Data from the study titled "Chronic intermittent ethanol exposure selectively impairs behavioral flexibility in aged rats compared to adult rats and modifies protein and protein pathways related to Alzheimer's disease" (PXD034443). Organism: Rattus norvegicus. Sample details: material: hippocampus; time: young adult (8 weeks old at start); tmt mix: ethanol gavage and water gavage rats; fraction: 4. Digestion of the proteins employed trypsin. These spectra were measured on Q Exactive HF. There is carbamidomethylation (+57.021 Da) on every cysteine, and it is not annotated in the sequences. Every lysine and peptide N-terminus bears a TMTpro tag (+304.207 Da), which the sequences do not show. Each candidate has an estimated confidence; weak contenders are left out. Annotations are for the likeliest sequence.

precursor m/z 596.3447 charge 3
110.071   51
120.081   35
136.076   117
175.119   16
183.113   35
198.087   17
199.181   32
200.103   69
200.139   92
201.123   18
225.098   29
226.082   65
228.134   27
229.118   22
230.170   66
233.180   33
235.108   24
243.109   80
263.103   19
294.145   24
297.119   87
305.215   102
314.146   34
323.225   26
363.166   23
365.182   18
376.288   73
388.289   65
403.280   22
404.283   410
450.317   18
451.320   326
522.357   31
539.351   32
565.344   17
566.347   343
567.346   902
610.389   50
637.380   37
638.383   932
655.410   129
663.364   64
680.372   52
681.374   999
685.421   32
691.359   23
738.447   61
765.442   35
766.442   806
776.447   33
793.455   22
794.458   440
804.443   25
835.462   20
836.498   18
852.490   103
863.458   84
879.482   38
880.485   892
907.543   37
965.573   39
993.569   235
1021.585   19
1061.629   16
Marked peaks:
- y3, 681.37
- b3, 638.38
- b2, 567.35
- b5, 880.49
- b4, 766.44
- y4, 794.46
- b1, 404.28
- y2, 566.35
- y1, 451.32
- b6, 993.57
- Imm-Y, 136.08
- a5, 852.49
- whole tag, 305.22
- internal NL-28, 200.14
- b5-17, 863.46
- internal QN, 243.11
- a1, 376.29
- internal AQ, 200.10
- y3-18, 663.36
- a4, 738.45
- a3, 610.39
- a6, 965.57
- y5, 907.54
- internal AQN, 314.15
- y4-18, 776.45
- a2, 539.35
- internal NL, 228.13
- internal YA, 235.11
- internal YAQ, 363.17
- internal ID, 229.12
- y6, 1021.59
- internal ID-28, 201.12
Best hit: VYAQNLIDDK
Assignment confidence: firm, 99%
Formula: C68[13C]14H133N15[15N]4O24; Monoisotopic mass: 1786.0122 Da; Intensity explained: 87%; Bond coverage: 9 of 9; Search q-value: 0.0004; Observed mass: 1786.012 Da; Stretches of unproven order: none